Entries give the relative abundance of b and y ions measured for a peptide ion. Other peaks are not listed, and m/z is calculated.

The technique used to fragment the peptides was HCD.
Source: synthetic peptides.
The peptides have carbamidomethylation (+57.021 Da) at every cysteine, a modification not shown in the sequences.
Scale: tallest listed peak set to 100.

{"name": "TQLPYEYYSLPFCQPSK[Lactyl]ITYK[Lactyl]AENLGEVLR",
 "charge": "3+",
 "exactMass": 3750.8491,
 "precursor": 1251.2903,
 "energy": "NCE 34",
 "mz": [175.1190, 230.1135, 288.2030, 343.1976, 387.2714, 573.3355, 686.4196, 800.4625, 929.5051, 1000.5422, 1200.6583, 1363.7216, 1464.7693, 1577.8534, 1962.0542],
 "i": [71, 55, 29, 14, 31, 42, 24, 38, 46, 100, 59, 49, 79, 32, 24],
 "ion": ["y1", "b2", "y2", "b3", "y3", "y5", "y6", "y7", "y8", "y9", "y10", "y11", "y12", "y13", "y16"]}

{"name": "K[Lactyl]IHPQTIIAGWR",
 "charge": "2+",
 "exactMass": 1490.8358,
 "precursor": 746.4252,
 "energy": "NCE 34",
 "mz": [175.1190, 314.2074, 418.2197, 451.2664, 489.2568, 521.2957, 589.8251, 602.3409, 715.4250, 816.4727, 890.5094, 944.5312, 1003.5935, 1041.5840, 1131.6521, 1178.6429, 1291.7269],
 "i": [15, 5, 2, 39, 5, 8, 15, 3, 3, 14, 2, 9, 2, 100, 2, 15, 1],
 "ion": ["y1", "b2", "y3", "b3", "y4", "y9++", "y10++", "y5", "y6", "y7", "b7", "y8", "b8", "y9", "b10", "y10", "y11"]}

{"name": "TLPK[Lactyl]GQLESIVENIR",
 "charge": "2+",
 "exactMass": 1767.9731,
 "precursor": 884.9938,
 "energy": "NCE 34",
 "mz": [175.1190, 215.1390, 288.2030, 402.2459, 531.2885, 630.3569, 729.4016, 743.4410, 777.9279, 830.4730, 959.5156, 1072.5997, 1200.6583, 1257.6797, 1457.7958, 1554.8486],
 "i": [15, 8, 5, 12, 16, 16, 3, 10, 76, 36, 42, 42, 19, 100, 15, 30],
 "ion": ["y1", "b2", "y2", "y3", "y4", "y5", "y12++", "y6", "y13++", "y7", "y8", "y9", "y10", "y11", "y12", "y13"]}

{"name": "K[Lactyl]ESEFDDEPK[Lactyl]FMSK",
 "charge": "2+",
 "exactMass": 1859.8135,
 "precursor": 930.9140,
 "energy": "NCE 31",
 "mz": [147.1128, 234.1448, 330.1660, 365.1853, 417.1980, 462.1851, 512.2537, 546.2406, 658.2974, 675.2908, 693.3090, 712.3698, 808.3359, 809.4226, 923.3629, 938.4652, 1052.4055, 1053.4921, 1149.4583, 1168.5190, 1315.5875, 1349.5743, 1444.6301, 1531.6621, 1627.6832, 1660.7047],
 "i": [25, 45, 99, 29, 46, 1, 37, 14, 1, 3, 3, 2, 3, 100, 2, 16, 2, 20, 1, 20, 32, 4, 7, 19, 1, 3],
 "ion": ["y1", "y2", "b2", "y3", "b3", "b7++", "y4", "b4", "y10++", "b10++", "b5", "y5", "b6", "y6", "b7", "y7", "b8", "y8", "b9", "y9", "y10", "b10", "y11", "y12", "b12", "y13"]}

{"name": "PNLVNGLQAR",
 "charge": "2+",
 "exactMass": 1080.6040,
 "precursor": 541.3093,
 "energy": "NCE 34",
 "mz": [175.1190, 212.1030, 246.1561, 325.1870, 374.2146, 424.2554, 487.2987, 538.2984, 544.3202, 658.3631, 757.4315, 870.5156, 984.5585],
 "i": [58, 100, 6, 54, 7, 6, 5, 3, 32, 97, 71, 61, 49],
 "ion": ["y1", "b2", "y2", "b3", "y3", "b4", "y4", "b5", "y5", "y6", "y7", "y8", "y9"]}

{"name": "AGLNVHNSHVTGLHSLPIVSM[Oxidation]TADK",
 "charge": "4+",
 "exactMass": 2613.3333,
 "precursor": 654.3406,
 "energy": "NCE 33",
 "mz": [129.0659, 147.1128, 465.7307, 479.9164, 489.2522, 508.9271, 594.2994, 650.8415, 668.2920, 719.3709, 762.8870, 767.3604, 819.4290, 880.4445, 924.4974, 977.4972, 1029.5225],
 "i": [10, 53, 34, 39, 71, 34, 36, 37, 47, 37, 38, 100, 40, 32, 13, 99, 28],
 "ion": ["b2", "y1", "b9++", "b14+++", "y9++", "b15+++", "b12++", "b13++", "y6", "b14++", "b15++", "y7", "b16++", "y8", "b18++", "y9", "b10"]}

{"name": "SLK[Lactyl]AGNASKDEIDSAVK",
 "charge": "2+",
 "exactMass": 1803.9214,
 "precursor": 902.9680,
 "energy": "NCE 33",
 "mz": [147.1128, 201.1234, 246.1812, 317.2183, 401.2087, 401.2395, 404.2504, 472.2766, 519.2773, 587.2910, 632.3614, 643.3409, 667.3333, 702.8519, 714.3781, 761.4039, 802.9099, 876.4309, 1004.5259, 1044.5320, 1091.5579, 1162.5950, 1173.5746, 1276.6379, 1286.6587, 1333.6594, 1401.6857, 1404.6965, 1559.7548, 1604.8126],
 "i": [38, 11, 32, 11, 2, 100, 39, 14, 23, 7, 16, 8, 11, 28, 15, 15, 62, 25, 16, 7, 43, 30, 17, 18, 6, 72, 22, 75, 11, 6],
 "ion": ["y1", "b2", "y2", "y3", "b8++", "b3", "y4", "b4", "y5", "b11++", "y6", "b6", "y13++", "y14++", "b7", "y7", "y15++", "y8", "y9", "b10", "y10", "y11", "b11", "y12", "b12", "y13", "b13", "y14", "b15", "y15"]}

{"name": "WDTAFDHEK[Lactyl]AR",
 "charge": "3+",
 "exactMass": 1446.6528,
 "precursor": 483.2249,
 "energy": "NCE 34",
 "mz": [175.1190, 246.1561, 356.6905, 414.2039, 446.2722, 487.7382, 523.2567, 573.7805, 575.3148, 631.2940, 712.3737, 827.4006, 974.4690, 1045.5061],
 "i": [96, 11, 79, 26, 49, 57, 45, 12, 100, 26, 96, 82, 50, 12],
 "ion": ["y1", "y2", "y5++", "y6++", "y3", "y7++", "y8++", "y9++", "y4", "y10++", "y5", "y6", "y7", "y8"]}

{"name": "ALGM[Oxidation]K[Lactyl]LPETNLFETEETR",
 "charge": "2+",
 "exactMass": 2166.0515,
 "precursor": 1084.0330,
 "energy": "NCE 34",
 "mz": [175.1190, 185.1284, 242.1499, 276.1666, 389.1853, 405.2092, 534.2518, 589.3014, 635.2995, 702.3855, 764.3421, 911.4105, 1024.4945, 1138.5375, 1239.5852, 1368.6278, 1465.6805, 1578.7646, 1778.8807],
 "i": [6, 2, 12, 7, 6, 4, 2, 11, 9, 3, 5, 7, 1, 4, 8, 2, 100, 14, 2],
 "ion": ["y1", "b2", "b3", "y2", "b4", "y3", "y4", "b5", "y5", "b6", "y6", "y7", "y8", "y9", "y10", "y11", "y12", "y13", "y14"]}

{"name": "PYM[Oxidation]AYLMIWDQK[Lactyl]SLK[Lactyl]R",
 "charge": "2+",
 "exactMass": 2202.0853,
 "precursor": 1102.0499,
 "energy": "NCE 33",
 "mz": [175.1190, 261.1234, 375.2350, 408.1588, 479.1959, 575.3511, 642.2592, 755.3433, 886.3838, 903.5258, 1018.5527, 1204.6321, 1317.7162, 1448.7566, 1561.8407],
 "i": [50, 61, 10, 100, 66, 23, 42, 24, 12, 71, 41, 95, 61, 54, 29],
 "ion": ["y1", "b2", "y2", "b3", "b4", "y4", "b5", "b6", "b7", "y6", "y7", "y8", "y9", "y10", "y11"]}

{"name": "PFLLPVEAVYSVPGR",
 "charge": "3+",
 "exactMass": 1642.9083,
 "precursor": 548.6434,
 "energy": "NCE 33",
 "mz": [165.1002, 175.1190, 214.6344, 232.1404, 245.1284, 329.1932, 339.6821, 358.2125, 428.2616, 471.2966, 515.2936, 568.3494, 667.4178, 678.3569, 777.4254, 796.4603, 848.4625, 867.4974, 966.5659, 977.5051, 1173.6262],
 "i": [2, 10, 1, 2, 12, 45, 2, 32, 19, 34, 73, 11, 18, 100, 16, 26, 12, 23, 5, 5, 1],
 "ion": ["y3++", "y1", "y4++", "y2", "b2", "y3", "y6++", "b3", "y4", "b4", "y5", "b5", "b6", "y6", "y7", "b7", "y8", "b8", "b9", "y9", "y11"]}

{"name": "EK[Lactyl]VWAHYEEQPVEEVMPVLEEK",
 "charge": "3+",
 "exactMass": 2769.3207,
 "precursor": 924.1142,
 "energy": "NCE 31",
 "mz": [147.1128, 203.1026, 276.1554, 308.1605, 330.1660, 357.7053, 405.1980, 429.2344, 493.7402, 518.2820, 615.3137, 617.3505, 622.7828, 686.3508, 686.8120, 699.8629, 714.4033, 735.3384, 763.8922, 784.8726, 823.4097, 845.4437, 849.3939, 892.9348, 913.9152, 944.5121, 963.4494, 986.4730, 1042.9958, 1073.5547, 1115.5156, 1183.5723, 1202.5973, 1244.5582, 1301.6658, 1372.6168, 1398.7185, 1469.6696, 1568.7380, 1697.7805, 1784.8623, 1826.8231, 1947.9255],
 "i": [11, 1, 11, 2, 27, 5, 14, 16, 1, 28, 3, 3, 7, 11, 11, 10, 100, 6, 1, 2, 12, 50, 4, 1, 1, 45, 4, 6, 3, 23, 12, 6, 55, 20, 9, 56, 18, 1, 3, 1, 2, 1, 1],
 "ion": ["y1", "y3++", "y2", "b4++", "b2", "y6++", "y3", "b3", "b7++", "y4", "b4", "y5", "b9++", "b5", "b10++", "y12++", "y6", "b11++", "y13++", "b12++", "b6", "y7", "b13++", "y15++", "b14++", "y8", "b15++", "b7", "y17++", "y9", "b8", "b19++", "y10", "b9", "y11", "b10", "y12", "b11", "b12", "b13", "y15", "b14", "y16"]}